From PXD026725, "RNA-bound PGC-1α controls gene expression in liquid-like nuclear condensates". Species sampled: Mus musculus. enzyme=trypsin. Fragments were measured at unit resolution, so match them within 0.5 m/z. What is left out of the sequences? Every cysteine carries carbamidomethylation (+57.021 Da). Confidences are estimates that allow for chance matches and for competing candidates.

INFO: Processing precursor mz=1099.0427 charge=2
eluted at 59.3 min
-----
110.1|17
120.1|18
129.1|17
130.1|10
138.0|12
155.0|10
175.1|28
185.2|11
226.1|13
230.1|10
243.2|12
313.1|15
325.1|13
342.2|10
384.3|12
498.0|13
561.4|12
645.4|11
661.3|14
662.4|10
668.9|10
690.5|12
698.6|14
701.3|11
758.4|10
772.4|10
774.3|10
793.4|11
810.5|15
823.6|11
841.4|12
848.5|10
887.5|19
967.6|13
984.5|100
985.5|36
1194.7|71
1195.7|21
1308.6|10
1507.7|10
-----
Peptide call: VLENSFAQNPLPPEEELDR
Match confidence: high
PTMs: none | Formula: C96H149N25O34 | Calculated monoisotopic mass: 2196.0699 Da | Precursor mass error: +0.4 ppm | Share of listed intensity explained: 53% | Taxon: Mus musculus | Observed mass: 2196.071 Da
What each peak is: 175.1 -> y1 | 661.3 -> y5 | 887.5 -> y7 | 984.5 -> y8 | 1194.7 -> y10 | 1308.6 -> y11 | 1507.7 -> y13 | 342.2 -> b3 | 690.5 -> b6 | 772.4 -> y6-H2O | 967.6 -> y8-NH3 | 185.2 -> a2 | 120.1 -> immonium F | 985.5 -> y8 iso1